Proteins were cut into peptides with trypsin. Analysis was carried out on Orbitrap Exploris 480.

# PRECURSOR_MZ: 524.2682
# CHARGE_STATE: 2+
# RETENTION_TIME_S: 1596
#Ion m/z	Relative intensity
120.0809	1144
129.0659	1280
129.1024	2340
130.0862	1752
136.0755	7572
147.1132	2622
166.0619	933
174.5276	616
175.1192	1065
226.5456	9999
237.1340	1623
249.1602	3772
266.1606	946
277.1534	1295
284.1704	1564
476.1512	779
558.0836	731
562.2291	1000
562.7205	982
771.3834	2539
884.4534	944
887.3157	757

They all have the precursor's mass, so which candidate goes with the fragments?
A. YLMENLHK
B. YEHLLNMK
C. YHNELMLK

A, that is, YLMENLHK. Looking at matched b and y ions, we get 5 for A, 2 for B and 2 for C.

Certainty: confident, 99%
What each peak is:
129.10  y1-H2O
130.09  y1-NH3
136.08  immonium Y
147.11  y1
249.16  a2
266.16  y2-H2O
277.15  b2
284.17  y2
771.38  y6
884.45  y7